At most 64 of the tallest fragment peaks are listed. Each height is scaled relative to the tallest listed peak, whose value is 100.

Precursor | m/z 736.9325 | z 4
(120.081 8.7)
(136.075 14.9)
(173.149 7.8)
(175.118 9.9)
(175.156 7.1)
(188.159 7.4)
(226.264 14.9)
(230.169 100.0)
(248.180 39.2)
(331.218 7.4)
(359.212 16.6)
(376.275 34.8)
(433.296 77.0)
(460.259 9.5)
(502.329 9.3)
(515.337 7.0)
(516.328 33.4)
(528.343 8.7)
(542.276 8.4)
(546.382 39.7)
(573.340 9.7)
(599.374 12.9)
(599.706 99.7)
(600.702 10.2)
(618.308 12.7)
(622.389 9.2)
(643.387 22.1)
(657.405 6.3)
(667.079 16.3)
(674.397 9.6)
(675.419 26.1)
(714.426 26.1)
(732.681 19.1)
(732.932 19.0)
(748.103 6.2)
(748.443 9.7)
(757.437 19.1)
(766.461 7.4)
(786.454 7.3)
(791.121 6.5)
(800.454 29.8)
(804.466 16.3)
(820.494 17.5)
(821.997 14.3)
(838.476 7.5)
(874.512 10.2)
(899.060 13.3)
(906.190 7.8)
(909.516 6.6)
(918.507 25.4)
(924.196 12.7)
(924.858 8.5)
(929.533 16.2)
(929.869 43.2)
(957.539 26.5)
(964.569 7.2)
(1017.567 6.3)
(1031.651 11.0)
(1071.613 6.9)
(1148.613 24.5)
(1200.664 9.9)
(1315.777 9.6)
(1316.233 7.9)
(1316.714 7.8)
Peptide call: (tmt)-ETITK(tmt)PPK(tmt)VDMVNEEIGK(tmt)
P(correct): 99%
Mods: a TMT 6/10/11-plex tag on the N-terminus, a TMT 6/10/11-plex tag on K5, a TMT 6/10/11-plex tag on K8 and a TMT 6/10/11-plex tag on K18
Monoisotopic mass: 2943.7126 Da
Error: -4.0 ppm
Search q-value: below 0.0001
From protein: Elongation factor-like GTPase 1 (EFL1, Q7Z2Z2)
Protein's organism: Homo sapiens
Observed mass: 2943.701 Da
Residues the ladder does not order: P6-K8, V9-D10
Annotated peaks:
y(1) 376.28
y(2) 433.30
y(3) 546.38
y(4) 675.42
y(5) 804.47
y(6) 918.51
y(7) 1017.57
y(8) 1148.61
y(13)^2+ 957.54
b(1) 359.21
b(2) 460.26
b(3) 573.34
b(4) 674.40
b(5) 1031.65
b(5)^2+ 516.33
b(8)^3+ 528.34
b(10)^2+ 899.06
b(10)^3+ 599.71
b(11)^2+ 964.57
b(11)^3+ 643.39
b(13)^3+ 714.43
b(14)^3+ 757.44
b(15)^3+ 800.45
y(4)-18 657.41
y(5)-18 786.45
a(1) 331.22
prec-17^4+ 732.68
int PPK(tmt)VD 766.46
cleaved tag 230.17
prec-17^4+ iso1 732.93

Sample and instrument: The sample was obtained from Homo sapiens. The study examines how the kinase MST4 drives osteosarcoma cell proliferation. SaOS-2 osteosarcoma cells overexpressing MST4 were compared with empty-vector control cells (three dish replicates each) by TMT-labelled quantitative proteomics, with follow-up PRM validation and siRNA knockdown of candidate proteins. Sample details: strain: SaOS-2; material: osteosarcoma cells; tmt mix: MST4 overexpression and empty vector control, three replicates each. Proteins were cut into peptides with trypsin. Tandem mass spectra were obtained on Orbitrap Fusion by means of HCD fragmentation.